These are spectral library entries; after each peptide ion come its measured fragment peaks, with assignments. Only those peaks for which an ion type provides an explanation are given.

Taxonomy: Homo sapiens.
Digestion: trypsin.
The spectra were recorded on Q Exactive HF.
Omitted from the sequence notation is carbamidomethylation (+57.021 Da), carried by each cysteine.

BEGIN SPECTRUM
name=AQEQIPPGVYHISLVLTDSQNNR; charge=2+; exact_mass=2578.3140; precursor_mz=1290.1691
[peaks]
1006.028   10000 = y18++ M+1
1005.527   7207 = y18++
2010.049   3613 = y18
457.207   2272 = b4
200.104   1841 = b2
618.299   1611 = y5
1246.650   1554 = y11
570.288   1141 = b5
175.120   930 = y1
329.147   900 = b3
947.460   857 = y8
997.025   831 = y18-NH3++
258.110   798 = int(QE)
1659.874   780 = y14
542.295   775 = a5
1496.790   674 = y13
1046.531   651 = y9
351.205   614 = int(PPGV)
1913.008   602 = y17
1359.717   586 = y12
651.328   573 = int(PPGVYH)
834.378   522 = y7
514.269   511 = int(PPGVY)
1254.644   505 = y22++
END SPECTRUM
Assignment confidence: 0.99

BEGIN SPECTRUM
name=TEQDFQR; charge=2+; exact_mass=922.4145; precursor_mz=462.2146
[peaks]
175.119   10000 = y1
693.333   9498 = y5
203.103   9144 = a2
120.081   7798 = immonium F
450.247   4957 = y3
565.274   4832 = y4
676.307   3300 = y5-NH3
822.375   1673 = y6
231.097   1622 = b2
303.178   1528 = y2
112.087   1434 = immonium R-NH3
158.093   1394 = y1-NH3
286.152   1331 = y2-NH3
213.086   1192 = b2-H2O
END SPECTRUM
Assignment confidence: 0.99

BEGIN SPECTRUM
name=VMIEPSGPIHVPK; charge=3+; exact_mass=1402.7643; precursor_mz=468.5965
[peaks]
203.122   10000 = a2
244.166   7969 = y2
129.103   4314 = y1-H2O
231.117   3990 = b2
466.273   2949 = y9++
147.113   2863 = y1
931.539   2796 = y9
110.072   2725 = immonium H
834.488   2687 = y8
589.311   2571 = int(PSGPIH)
747.458   1604 = y7
521.787   1532 = y10-H2O++
226.156   1304 = y2-H2O
374.229   1032 = y7++
END SPECTRUM
Assignment confidence: 0.99

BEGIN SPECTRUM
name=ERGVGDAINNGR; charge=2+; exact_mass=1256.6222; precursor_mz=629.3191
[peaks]
620.310   10000 = precursor-H2O++
175.119   9946 = y1
644.349   7671 = y6
564.797   5728 = y11++
614.288   4692 = b6
972.483   3923 = y10
816.396   3076 = y8
556.288   2271 = y5-NH3
269.124   2025 = b2-NH3
158.092   1627 = y1-NH3
286.150   1615 = b2
112.087   1464 = immonium R-NH3
685.321   1451 = b7
798.413   1248 = b8
END SPECTRUM
Assignment confidence: 0.99